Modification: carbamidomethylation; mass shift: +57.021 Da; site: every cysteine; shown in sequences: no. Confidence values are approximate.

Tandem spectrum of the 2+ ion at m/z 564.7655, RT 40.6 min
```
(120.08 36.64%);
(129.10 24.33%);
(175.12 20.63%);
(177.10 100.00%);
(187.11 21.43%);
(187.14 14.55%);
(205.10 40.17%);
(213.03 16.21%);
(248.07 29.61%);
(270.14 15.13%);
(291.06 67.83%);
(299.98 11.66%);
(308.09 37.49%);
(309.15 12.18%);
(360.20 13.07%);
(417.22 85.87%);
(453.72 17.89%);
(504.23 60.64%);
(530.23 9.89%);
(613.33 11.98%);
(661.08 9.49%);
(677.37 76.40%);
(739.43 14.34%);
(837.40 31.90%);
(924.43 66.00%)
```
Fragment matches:
120.08 F immonium
175.12 y(1)
177.10 a(2)
205.10 b(2)
248.07 internal-SC
360.20 y(3)
417.22 y(4)
453.72 y(8)-H2O^2
677.37 y(6)
837.40 y(7)
924.43 y(8)
Match: GFSCLFGGQR (99%)
Formula: C49H73N15O14S
Theoretical neutral mass: 1127.5182 Da
Precursor error: -1.6 ppm
Bond coverage: 6 of 9
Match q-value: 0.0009
Neutral mass: 1127.516 Da
Residues whose order the peaks leave open: G1-F2, L5-F6, G8-Q9

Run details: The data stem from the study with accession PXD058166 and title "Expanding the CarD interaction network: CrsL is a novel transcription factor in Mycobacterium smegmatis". Source organism: Mycolicibacterium smegmatis. Sample conditions: material: cells; genotype: CarD-FLAG; treatment: anhydrotetracycline induction; dose: 1 ng/mL anhydrotetracycline; time: stationary phase (24 h); medium: Middlebrook 7H9 with 0.2% glycerol and 0.05% Tween 80; extract: anti-FLAG immunoprecipitation eluate. Protein digestion was performed with trypsin. Instrument and fragmentation method: Orbitrap Fusion Lumos, HCD.